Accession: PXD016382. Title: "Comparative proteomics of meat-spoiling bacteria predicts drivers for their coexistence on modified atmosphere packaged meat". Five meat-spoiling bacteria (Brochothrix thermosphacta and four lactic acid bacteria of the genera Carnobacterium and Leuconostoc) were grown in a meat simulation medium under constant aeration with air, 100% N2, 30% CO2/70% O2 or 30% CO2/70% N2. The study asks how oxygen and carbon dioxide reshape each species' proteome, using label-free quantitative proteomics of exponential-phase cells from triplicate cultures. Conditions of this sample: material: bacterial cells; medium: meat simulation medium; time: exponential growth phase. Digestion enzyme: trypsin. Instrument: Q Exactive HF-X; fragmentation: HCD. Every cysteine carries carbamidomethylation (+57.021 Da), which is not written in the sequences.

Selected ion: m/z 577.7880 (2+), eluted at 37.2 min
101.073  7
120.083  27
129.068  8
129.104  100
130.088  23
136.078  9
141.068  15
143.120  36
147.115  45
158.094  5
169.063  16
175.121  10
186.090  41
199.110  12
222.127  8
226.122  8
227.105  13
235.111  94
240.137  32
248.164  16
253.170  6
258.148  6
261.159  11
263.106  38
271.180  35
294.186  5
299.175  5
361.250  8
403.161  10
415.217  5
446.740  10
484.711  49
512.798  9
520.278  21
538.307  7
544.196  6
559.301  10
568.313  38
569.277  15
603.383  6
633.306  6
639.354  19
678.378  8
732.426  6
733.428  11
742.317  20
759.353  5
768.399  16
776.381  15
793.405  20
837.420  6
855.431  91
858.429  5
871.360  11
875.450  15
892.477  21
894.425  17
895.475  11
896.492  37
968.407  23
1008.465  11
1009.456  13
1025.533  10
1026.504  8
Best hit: DFVDRFNNK - probable, 90%
Elemental formula: C51H75N15O16; Precursor error: +8.5 ppm; Neutral mass: 1153.561 Da; Order taken from the database: F6-N7
Explained peaks: 147.115 (y1), 261.159 (y2), 678.378 (y5), 793.405 (y6), 892.477 (y7), 446.740 (y7++), 520.278 (y8++), 263.106 (b2), 633.306 (b5), 894.425 (b7), 1008.465 (b8), 129.104 (y1-H2O), 130.088 (y1-NH3), 776.381 (y6-NH3), 875.450 (y7-NH3), 235.111 (a2), 569.277 (p-NH3++), 120.083 (imm F)
Looks chimeric with: GAGISETYTVR (2+), giving 129.068 (b2), 175.121 (y1), 186.090 (b3), 299.175 (b4), 538.307 (y4), 639.354 (y5), 768.399 (y6), 855.431 (y7), 1025.533 (y9)